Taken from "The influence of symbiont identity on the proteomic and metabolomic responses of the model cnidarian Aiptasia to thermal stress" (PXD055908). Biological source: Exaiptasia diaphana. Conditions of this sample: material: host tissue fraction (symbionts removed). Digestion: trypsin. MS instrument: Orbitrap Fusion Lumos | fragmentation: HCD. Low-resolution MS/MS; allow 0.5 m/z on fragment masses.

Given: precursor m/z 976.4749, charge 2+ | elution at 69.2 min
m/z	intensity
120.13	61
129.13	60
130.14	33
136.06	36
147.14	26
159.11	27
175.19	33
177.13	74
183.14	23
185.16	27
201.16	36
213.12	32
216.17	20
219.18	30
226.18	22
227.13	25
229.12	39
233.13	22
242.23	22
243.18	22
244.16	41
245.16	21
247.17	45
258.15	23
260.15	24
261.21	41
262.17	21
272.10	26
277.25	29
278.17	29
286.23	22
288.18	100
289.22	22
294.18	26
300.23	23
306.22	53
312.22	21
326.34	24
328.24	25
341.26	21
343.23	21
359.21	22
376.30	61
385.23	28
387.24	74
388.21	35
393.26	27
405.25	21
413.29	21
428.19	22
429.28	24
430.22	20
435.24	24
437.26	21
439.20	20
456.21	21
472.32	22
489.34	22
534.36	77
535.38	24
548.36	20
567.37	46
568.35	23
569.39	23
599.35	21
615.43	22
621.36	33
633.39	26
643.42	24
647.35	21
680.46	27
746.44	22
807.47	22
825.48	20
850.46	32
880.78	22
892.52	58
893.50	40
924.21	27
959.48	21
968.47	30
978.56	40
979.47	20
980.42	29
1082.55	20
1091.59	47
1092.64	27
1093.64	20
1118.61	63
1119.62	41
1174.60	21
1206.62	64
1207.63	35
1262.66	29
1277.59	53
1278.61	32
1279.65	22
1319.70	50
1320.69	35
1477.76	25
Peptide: [Carbamidomethyl]-FTVEVGGSPEPDISWFK (70%); or something unlisted (30%)
Marked peaks: 120.13 immonium F; 129.13 y1-H2O; 147.14 y1; 159.11 immonium W; 177.13 a1; 277.25 y2-NH3; 278.17 a2; 288.18 b2-H2O; 294.18 y2; 306.22 b2; 387.24 b3-H2O; 405.25 b3; 534.36 b4; 535.38 b4 isotope; 567.37 y4; 615.43 b5-H2O; 633.39 b5; 680.46 y5; 892.52 y7; 893.50 y7 isotope; 1118.61 y9; 1119.62 y9 isotope; 1262.66 y11; 1319.70 y12; 1320.69 y12 isotope